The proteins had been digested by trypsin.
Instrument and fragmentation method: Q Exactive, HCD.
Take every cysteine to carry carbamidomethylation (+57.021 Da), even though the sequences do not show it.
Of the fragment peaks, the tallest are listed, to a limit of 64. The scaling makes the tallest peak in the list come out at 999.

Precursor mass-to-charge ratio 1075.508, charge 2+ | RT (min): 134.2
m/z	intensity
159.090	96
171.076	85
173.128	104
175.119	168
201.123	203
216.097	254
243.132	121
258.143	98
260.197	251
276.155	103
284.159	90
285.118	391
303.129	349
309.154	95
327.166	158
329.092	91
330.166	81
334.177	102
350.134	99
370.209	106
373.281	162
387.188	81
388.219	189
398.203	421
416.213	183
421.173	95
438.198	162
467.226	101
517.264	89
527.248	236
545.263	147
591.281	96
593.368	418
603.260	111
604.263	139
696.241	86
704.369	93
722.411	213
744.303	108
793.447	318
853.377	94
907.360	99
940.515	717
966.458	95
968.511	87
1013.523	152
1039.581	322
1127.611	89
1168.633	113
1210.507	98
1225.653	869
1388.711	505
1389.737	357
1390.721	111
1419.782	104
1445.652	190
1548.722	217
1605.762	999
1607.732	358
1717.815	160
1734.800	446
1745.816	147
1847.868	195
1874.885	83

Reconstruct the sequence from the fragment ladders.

The 2+ precursor ion, m/z 1075.508, has neutral mass 2149.001 Da.

y ions: C-terminus first, starting mass water plus a proton (19.018):
y2 260.197: +241.179 = maybe K + L/I; order not shown
y3 373.281: +113.084 = L/I
y5 593.368: +220.087 = maybe G + Y; order not shown
y6 722.411: +129.043 = E
y7 793.447: +71.036 = A
y8 940.515: +147.068 = F
y9 1039.581: +99.066 = V
y10 1168.633: +129.052 = E
y11 1225.653: +57.020 = G
y12 1388.711: +163.058 = Y
y13 1548.722: +160.011 = C(+57.02)
y14 1605.762: +57.040 = G
y15 1734.800: +129.038 = E
y16 1847.868: +113.068 = L/I
The gap from the last y ion to the whole peptide (MH+) is 302.14, which corresponds to a gap that this step does not resolve

Take a proton (1.007) as the start and read the b series from the N-terminus:
b 216.097: +215.090 = maybe N + T, or Q + S; order not shown
b 303.129: +87.032 = S
b 416.213: +113.084 = L/I
b 545.263: +129.050 = E
b 1210.507: +665.244 = a gap that this step does not resolve

Partial sequence: [215.090]SLEGCYGEVFAE[220.087]L[241.179]. L stands for leucine or isoleucine, which have the same mass.

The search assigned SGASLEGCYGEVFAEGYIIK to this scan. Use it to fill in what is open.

215.090 = SGA (calculated 215.091)
220.087 = GY (calculated 220.085)
241.179 = IK (calculated 241.179)
Peptide mass: 2149.004 Da (calculated).

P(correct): 0.99
Identified fragments:
173.128	SL-CO internal
201.123	SL internal
216.097	b3
243.132	LE internal
260.197	y2
285.118	b4-H2O
303.129	b4
330.166	SLE internal
334.177	GYI internal
350.134	YGE internal
373.281	y3
387.188	SLEG internal
388.219	a5
398.203	b5-H2O
416.213	b5
421.173	AEGY internal
517.264	a6
527.248	b6-H2O
545.263	b6
593.368	y5
722.411	y6
744.303	b8-H2O
793.447	y7
907.360	b9-H2O
940.515	y8
1039.581	y9
1168.633	y10
1210.507	b12
1225.653	y11
1388.711	y12
1548.722	y13
1605.762	y14
1734.800	y15
1847.868	y16